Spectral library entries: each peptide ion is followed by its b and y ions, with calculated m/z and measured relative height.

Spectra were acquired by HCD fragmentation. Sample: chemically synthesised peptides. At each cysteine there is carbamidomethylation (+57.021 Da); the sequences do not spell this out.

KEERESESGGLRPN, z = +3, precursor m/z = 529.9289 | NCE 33
BEGIN PEAKS
(133.061,0.050) <y1>
(230.114,0.100) <y2>
(307.174,0.020) <y6(2+)>
(336.669,0.010) <b5(2+)>
(350.690,0.020) <y7(2+)>
(380.185,0.020) <b6(2+)>
(386.215,0.050) <y3>
(444.707,0.100) <b7(2+)>
(488.223,0.070) <b8(2+)>
(499.299,0.050) <y4>
(516.733,0.020) <b9(2+)>
(556.320,0.100) <y5>
(601.300,0.060) <y11(2+)>
(601.786,0.040) <b11(2+)>
(613.342,0.230) <y6>
(665.821,0.330) <y12(2+)>
(679.837,0.030) <b12(2+)>
(700.374,0.170) <y7>
(730.342,1.000) <y13(2+)>
(829.416,0.020) <y8>
(888.406,0.040) <b7>
END PEAKS

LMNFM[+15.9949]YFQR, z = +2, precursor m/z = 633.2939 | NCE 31
BEGIN PEAKS
(175.119,0.235) <y1>
(245.132,0.408) <b2>
(303.178,0.173) <y2>
(359.175,0.214) <b3>
(450.246,0.296) <y3>
(454.210,0.133) <y6(2+)>
(506.243,0.051) <b4>
(511.232,0.041) <y7(2+)>
(576.752,0.031) <y8(2+)>
(613.309,0.643) <y4>
(760.345,0.521) <y5>
(907.413,0.500) <y6>
(1021.456,1.000) <y7>
(1152.496,0.153) <y8>
END PEAKS

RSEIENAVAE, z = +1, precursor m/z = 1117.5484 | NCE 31
BEGIN PEAKS
(373.183,0.460) <b3>
(615.310,1.000) <b5>
(729.353,0.430) <b6>
(800.390,0.280) <b7>
(899.458,0.360) <b8>
(970.495,0.710) <b9>
END PEAKS